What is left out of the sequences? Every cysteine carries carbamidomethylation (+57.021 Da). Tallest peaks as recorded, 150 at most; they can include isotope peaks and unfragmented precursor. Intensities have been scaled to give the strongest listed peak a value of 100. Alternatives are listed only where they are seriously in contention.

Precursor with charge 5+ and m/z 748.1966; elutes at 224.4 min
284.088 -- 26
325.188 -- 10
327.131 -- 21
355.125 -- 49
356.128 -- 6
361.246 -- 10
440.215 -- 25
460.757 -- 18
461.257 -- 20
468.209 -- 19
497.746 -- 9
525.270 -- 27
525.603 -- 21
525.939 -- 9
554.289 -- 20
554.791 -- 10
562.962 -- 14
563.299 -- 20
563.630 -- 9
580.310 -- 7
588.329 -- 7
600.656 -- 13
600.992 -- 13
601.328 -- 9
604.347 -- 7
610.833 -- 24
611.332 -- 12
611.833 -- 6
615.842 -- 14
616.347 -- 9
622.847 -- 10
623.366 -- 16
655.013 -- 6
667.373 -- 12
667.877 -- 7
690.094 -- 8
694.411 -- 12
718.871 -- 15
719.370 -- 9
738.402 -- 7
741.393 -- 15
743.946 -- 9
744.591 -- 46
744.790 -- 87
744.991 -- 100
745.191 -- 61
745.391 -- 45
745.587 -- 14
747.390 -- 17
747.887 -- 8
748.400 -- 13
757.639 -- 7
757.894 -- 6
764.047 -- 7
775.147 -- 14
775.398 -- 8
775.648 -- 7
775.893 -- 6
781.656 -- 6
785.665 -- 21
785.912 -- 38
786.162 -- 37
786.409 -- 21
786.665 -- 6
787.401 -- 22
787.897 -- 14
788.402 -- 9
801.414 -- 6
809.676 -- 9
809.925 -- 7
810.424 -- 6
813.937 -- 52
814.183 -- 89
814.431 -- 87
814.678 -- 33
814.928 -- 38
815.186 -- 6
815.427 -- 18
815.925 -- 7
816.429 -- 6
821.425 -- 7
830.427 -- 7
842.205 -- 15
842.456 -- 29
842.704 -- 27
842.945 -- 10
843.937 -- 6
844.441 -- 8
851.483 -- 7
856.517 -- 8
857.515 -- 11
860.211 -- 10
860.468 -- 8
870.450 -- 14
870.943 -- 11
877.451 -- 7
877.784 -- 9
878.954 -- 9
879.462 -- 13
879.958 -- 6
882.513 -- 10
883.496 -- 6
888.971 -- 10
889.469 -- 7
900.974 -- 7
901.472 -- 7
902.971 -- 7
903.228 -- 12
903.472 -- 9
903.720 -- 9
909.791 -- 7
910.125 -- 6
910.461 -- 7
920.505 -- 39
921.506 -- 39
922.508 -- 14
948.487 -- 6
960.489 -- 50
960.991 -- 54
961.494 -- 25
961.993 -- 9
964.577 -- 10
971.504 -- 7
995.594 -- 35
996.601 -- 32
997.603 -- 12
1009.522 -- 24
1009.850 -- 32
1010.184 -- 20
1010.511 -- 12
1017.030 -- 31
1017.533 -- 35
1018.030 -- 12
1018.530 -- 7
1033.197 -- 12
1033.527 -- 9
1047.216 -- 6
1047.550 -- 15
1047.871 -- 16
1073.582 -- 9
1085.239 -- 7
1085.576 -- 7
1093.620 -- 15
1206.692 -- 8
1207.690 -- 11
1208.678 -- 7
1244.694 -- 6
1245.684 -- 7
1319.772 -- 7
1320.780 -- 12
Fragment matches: 361.246 y3; 738.402 y6; 851.483 y7; 964.577 y8; 1093.620 y9; 615.842 y10^2+; 741.393 y13^2+; 878.954 y15^2+; 960.489 y16^2+; 1017.030 y17^2+; 1073.582 y18^2+; 971.504 y24^3+; 1009.522 y25^3+; 1047.216 y26^3+; 870.450 y15-NH3^2+; 284.088 b3-NH3; 355.125 b4-NH3; 468.209 b5-NH3; 580.310 b6-H2O; 879.462 b9-NH3; 718.871 b13-H2O^2+; 787.401 b14-H2O^2+; 843.937 b15-H2O^2+; 844.441 b15-NH3^2+; 900.974 b16-NH3^2+; 744.591 parent-H2O^5+; 744.790 parent-NH3^5+; 356.128 b4-NH3 M+1; 616.347 y10^2+ M+1; 719.370 b13-H2O^2+ M+1; 744.991 parent-NH3^5+ M+1; 745.191 parent-NH3^5+ M+2; 745.391 parent-NH3^5+ M+3; 787.897 b14-H2O^2+ M+1; 788.402 b14-H2O^2+ M+2; 901.472 b16-NH3^2+ M+1; 960.991 y16^2+ M+1; 961.494 y16^2+ M+2; 961.993 y16^2+ M+3; 1009.850 y25^3+ M+1; 1010.184 y25^3+ M+2; 1010.511 y25^3+ M+3; 1017.533 y17^2+ M+1; 1018.030 y17^2+ M+2; 1018.530 y17^2+ M+3; 1047.550 y26^3+ M+1
Call: QGDAIIINASRWEHLIYQFGGHHELIDYVITK 0.90
Chemical formula: C172H258N46O48 | Monoisotopic mass: 3735.9162 Da | Error: +8.1 ppm | Share of listed intensity explained: 40% | Protein match: Probable imidazolonepropionase (Amdhd1, Q9DBA8) | Neutral mass: 3735.947 Da

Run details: Organism: Mus musculus. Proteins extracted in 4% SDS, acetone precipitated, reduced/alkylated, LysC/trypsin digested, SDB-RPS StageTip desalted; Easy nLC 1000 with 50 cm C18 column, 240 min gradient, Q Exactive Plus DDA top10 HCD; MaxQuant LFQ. Digest: trypsin. Note that fragmentation was by HCD.